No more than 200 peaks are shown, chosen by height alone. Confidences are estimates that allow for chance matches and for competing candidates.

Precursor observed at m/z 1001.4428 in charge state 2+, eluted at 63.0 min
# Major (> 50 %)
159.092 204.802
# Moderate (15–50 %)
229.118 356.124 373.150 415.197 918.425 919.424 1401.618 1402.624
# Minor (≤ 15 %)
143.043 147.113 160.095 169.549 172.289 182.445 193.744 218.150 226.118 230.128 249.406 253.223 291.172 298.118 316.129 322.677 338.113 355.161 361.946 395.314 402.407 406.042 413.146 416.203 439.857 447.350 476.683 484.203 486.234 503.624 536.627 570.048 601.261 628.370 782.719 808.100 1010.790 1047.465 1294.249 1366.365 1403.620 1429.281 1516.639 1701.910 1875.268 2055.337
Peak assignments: 147.113 -> y1+ +K; 218.150 -> y2+ +A; 918.425 -> y8+; 1047.465 -> y9+ +E; 1401.618 -> y12+ +PQE; 1516.639 -> y13+ +D; 229.118 -> b2+ +VE; 415.197 -> b3+ +W; 486.234 -> b4+ +A; 601.261 -> b5+ +D; 226.118 -> internal-PQ; 298.118 -> internal-EW-H2O; 316.129 -> internal-EW; 355.161 -> internal-PQE; 373.150 -> internal-WAD; 484.203 -> internal-PQEE; 159.092 -> imm W; 160.095 -> imm W M+1; 416.203 -> b3+ M+1; 919.424 -> y8+ M+1; 1402.624 -> y12+ M+1; 1403.620 -> y12+ M+2
Proposed peptides:
#1 VEWADPQEEPDEEVMAK - confident
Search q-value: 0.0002

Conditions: The proteins had been digested by trypsin. Recorded on Q Exactive.